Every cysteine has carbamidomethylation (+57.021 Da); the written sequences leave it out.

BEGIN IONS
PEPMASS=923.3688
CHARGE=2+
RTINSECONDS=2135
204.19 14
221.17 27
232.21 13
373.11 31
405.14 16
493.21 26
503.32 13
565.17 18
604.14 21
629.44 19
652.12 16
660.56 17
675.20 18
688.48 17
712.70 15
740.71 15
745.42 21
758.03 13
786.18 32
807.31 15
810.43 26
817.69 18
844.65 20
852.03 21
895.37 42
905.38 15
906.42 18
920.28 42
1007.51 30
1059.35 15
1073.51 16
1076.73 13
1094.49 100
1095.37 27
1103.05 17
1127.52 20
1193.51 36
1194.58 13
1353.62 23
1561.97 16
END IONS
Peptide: TFDECVSSGGSDCAPEK
Chance of being right: 99%
Molecular formula: C73H112N20O32S2
Monoisotopic mass: 1844.7193 Da
Cleavages seen: 8 of 16
Order not fixed by the main ion series: T1-E4, G9-S11, C13-A14, P15-K17
What each peak is:
  373.11 y(3)
  604.14 y(5)
  920.28 y(9)
  1007.51 y(10)
  1094.49 y(11)
  1193.51 y(12)
  1353.62 y(13)
  493.21 b(4)
  1127.52 b(11)
  221.17 a(2)
  1095.37 y(11) 13C
  1194.58 y(12) 13C

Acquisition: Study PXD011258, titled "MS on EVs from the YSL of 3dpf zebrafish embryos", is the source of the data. The sample derives from Danio rerio. Sample details: material: extracellular vesicles. The proteins underwent trypsin digestion. Mass spectrometer LTQ Orbitrap, fragmentation HCD. Low-resolution MS/MS; allow 0.5 m/z on fragment masses.